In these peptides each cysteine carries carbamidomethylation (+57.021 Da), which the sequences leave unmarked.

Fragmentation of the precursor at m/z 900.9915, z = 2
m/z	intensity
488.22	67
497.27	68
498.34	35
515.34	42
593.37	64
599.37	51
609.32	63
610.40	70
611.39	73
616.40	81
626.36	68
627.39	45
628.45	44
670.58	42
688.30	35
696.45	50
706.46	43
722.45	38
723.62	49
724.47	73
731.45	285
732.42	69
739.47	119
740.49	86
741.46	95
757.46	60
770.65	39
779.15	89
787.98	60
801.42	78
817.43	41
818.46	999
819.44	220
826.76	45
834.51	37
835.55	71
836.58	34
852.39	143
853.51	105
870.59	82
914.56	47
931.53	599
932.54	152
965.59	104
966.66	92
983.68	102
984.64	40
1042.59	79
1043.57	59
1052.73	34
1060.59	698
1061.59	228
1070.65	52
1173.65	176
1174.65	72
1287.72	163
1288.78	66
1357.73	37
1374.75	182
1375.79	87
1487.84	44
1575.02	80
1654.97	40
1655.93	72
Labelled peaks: 488.22 is y4, 616.40 is y5, 731.45 is y6, 818.46 is y7, 931.53 is y8, 1060.59 is y9, 1173.65 is y10, 1287.72 is y11, 1374.75 is y12, 1487.84 is y13, 787.98 is y14^2, 628.45 is b6, 741.46 is b7, 870.59 is b8, 983.68 is b9, 1070.65 is b10, 1654.97 is b15, 599.37 is y5-17, 801.42 is y7-17, 914.56 is y8-17, 1042.59 is y9-18, 1357.73 is y12-17, 779.15 is y14-18^2, 610.40 is b6-18, 611.39 is b6-17, 723.62 is b7-18, 724.47 is b7-17, 965.59 is b9-18, 1052.73 is b10-18, 732.42 is y6 isotope, 819.44 is y7 isotope, 932.54 is y8 isotope, 984.64 is b9 isotope, 1061.59 is y9 isotope, 1174.65 is y10 isotope, 1288.78 is y11 isotope, 1375.79 is y12 isotope
Hits:
* ILSLSNLEISDQNNIK: firm
Mods: none | Elemental formula: C77H133N21O28 | Monoisotopic mass: 1799.9629 Da | Error: +3.1 ppm | Bonds covered: 12 of 15 | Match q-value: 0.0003 | Protein: DNA polymerase III subunit gamma/tau (dnaX, Q601S8) | Location: 359-374 | Organism: Mesomycoplasma hyopneumoniae | Neutral mass: 1799.968 Da

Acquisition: The study covers Mesomycoplasma hyopneumoniae 232 and Mycoplasma feriruminatoris. Peptides were produced with trypsin as the protease. Spectra were acquired by CID fragmentation; the instrument was LTQ Orbitrap Velos. The fragment scans are low resolution (about ±0.5 m/z).